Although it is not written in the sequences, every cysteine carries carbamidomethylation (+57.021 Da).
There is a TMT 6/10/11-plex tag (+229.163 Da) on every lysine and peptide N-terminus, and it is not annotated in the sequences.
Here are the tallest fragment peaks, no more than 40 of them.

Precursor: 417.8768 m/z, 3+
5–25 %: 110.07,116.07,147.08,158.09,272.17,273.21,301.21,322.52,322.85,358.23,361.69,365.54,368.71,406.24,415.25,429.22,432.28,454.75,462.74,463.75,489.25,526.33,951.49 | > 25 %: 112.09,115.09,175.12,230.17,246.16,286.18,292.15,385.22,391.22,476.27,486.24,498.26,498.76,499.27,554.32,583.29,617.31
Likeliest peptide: AGGRPGGGS[Phospho]AR (firm)
Mods: phosphorylation on S9; Chemical formula: C44[13C]4H84N18[15N]O18P; Precursor mass error: +0.1 ppm; Matched intensity: 53%; Bonds covered: 6 of 10; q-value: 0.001; Protein match: Uncharacterized protein (CHLRE_08g371000v5, A0A2K3DH78); Observed mass: 1250.609 Da; Stretches of unproven order: P5-S9
Ions assigned: 112.09 = imm R-NH3, 158.09 = y1-NH3, 175.12 = y1, 230.17 = whole tag, 246.16 = y2, 273.21 = a1, 286.18 = b4++, 292.15 = y7-H3PO4++, 301.21 = b1, 358.23 = b2, 385.22 = p-H3PO4+++, 415.25 = b3, 429.22 = y5-H3PO4, 454.75 = b9-H3PO4++, 486.24 = y6-H3PO4, 554.32 = b4-NH3, 583.29 = y7-H3PO4

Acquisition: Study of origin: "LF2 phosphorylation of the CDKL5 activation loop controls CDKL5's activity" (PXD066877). The sample comes from Chlamydomonas reinhardtii. Experimental condition: method: TMT 6-plex, Q Exactive Plus. Proteins were digested with trypsin. The fragments were produced by HCD.